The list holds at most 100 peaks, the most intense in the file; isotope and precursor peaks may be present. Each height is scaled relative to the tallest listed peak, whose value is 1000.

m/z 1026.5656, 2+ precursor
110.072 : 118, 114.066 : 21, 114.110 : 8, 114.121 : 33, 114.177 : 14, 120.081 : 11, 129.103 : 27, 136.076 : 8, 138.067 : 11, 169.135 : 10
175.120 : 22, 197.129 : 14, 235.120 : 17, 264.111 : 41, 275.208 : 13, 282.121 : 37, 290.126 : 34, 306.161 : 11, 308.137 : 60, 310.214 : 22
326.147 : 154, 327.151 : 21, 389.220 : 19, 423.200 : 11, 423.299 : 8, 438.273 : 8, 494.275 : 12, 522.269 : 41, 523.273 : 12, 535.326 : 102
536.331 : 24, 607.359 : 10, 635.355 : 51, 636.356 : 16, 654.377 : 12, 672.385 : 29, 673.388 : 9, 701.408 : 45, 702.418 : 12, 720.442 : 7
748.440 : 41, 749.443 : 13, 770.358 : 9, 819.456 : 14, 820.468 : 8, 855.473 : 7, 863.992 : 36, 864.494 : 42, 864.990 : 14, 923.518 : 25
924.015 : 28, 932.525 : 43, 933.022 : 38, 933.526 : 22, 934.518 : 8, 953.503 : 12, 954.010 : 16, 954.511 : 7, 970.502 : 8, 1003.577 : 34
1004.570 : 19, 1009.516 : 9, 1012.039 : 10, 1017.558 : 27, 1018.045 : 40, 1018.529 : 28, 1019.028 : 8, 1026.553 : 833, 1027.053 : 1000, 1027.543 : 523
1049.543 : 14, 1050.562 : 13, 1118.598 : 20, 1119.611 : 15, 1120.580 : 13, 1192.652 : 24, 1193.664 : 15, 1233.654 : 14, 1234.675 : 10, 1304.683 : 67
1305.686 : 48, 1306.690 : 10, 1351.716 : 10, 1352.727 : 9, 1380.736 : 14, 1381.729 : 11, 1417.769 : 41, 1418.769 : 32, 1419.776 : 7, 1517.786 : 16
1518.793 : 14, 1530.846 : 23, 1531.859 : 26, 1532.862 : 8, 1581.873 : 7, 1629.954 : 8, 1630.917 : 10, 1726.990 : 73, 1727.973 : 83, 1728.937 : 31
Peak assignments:
mz,ion
275.208,y2+ +KK
438.273,y3+ +Y
535.326,y4+ +P
672.385,y5+ +H
819.456,y6+ +F
932.525,y7+ +L
1003.577,y8+ +A
1118.598,y9+ +D
1304.683,y10+ +W
1417.769,y11+ +I
1530.846,y12+ +L
1726.990,y14+ +PV
863.992,y14++
326.147,b3+ +STH
423.200,b4+ +P
522.269,b5+ +V
635.355,b6+ +L
748.440,b7+ +I
934.518,b8+ +W
1049.543,b9+ +D
1120.580,b10+ +A
1233.654,b11+ +L
1380.736,b12+ +F
1517.786,b13+ +H
953.503,b16++ +PYK
129.103,y1-H2O+
855.473,y14-NH3++
923.518,y15-H2O++
308.137,b3-H2O+
494.275,a5+
607.359,a6+
720.442,a7+
1017.558,precursor-H2O++
1018.045,precursor-NH3++
169.135,internal PV-CO
197.129,internal PV
235.120,internal HP
310.214,internal PVL
389.220,internal PYK
423.299,internal PVLI
110.072,immonium H
120.081,immonium F
136.076,immonium Y
327.151,b3+ isotope
523.273,b5+ isotope
536.331,y4+ isotope
636.356,b6+ isotope
673.388,y5+ isotope
749.443,b7+ isotope
864.494,y14++ isotope
864.990,y14++ 2nd isotope
924.015,y15-H2O++ isotope
933.526,y7+ isotope
954.010,b16++ isotope
954.511,b16++ 2nd isotope
1119.611,y9+ isotope
1305.686,y10+ isotope
1306.690,y10+ 2nd isotope
1381.729,b12+ isotope
1418.769,y11+ isotope
1419.776,y11+ 2nd isotope
1518.793,b13+ isotope
1531.859,y12+ isotope
1532.862,y12+ 2nd isotope
ID: STHPVLIWDALFHPYKK
ID confidence: 0.99
Mass error: +8.5 ppm; Explained intensity: 36%; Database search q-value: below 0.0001; Source protein: Large ribosomal subunit protein bL25 (rplY, Q72BR0); Location: 74-90; Taxon: Nitratidesulfovibrio vulgaris; Neutral mass: 2051.117 Da

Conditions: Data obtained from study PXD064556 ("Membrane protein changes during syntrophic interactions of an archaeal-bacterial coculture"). The study's record names Nitratidesulfovibrio vulgaris str. Hildenborough and Methanococcus maripaludis S2. Enzyme used for proteolysis: trypsin. The fragmentation method was HCD, and the measurements were made on Orbitrap Exploris 480.